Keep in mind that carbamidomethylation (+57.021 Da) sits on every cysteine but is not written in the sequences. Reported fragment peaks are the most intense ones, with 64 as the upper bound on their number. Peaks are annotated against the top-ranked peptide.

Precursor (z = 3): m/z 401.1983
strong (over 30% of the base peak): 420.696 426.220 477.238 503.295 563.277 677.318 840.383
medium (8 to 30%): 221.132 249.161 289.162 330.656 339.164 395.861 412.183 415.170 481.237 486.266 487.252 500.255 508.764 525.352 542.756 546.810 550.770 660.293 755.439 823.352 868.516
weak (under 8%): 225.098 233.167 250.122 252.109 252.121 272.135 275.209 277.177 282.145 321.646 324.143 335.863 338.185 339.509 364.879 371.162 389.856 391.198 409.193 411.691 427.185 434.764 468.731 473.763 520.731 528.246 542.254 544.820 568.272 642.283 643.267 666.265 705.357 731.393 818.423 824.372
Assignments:
- y(5), 677.318
- y(7)++, 477.238
- y(6)++, 420.696
- y(3), 426.220
- y(6), 840.383
- y(4), 563.277
- y(8)++, 550.770
- y(5)++, 339.164
- y(6)-NH3++, 412.183
- y(2), 289.162
- y(5)-NH3, 660.293
- y(6)-NH3, 823.352
- int(YNH), 415.170
- y(3)-NH3, 409.193
- y(4)++, 282.145
- int(NH), 252.109
- y(2)-NH3, 272.135
- int(IYN), 391.198
- y(8)-NH3++, 542.254
Assignment: TFIYNHHNR
Match confidence: confident
Modified residues: none; Error: -4.8 ppm; Cleavages seen: 7 of 8; From protein: Glutamate--tRNA ligase (gltX, A0ABY0LFA9)

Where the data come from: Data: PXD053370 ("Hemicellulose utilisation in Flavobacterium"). The sample analysed here came from Flavobacterium sp. F52. Cleaved with trypsin. Spectrometer: Orbitrap Fusion.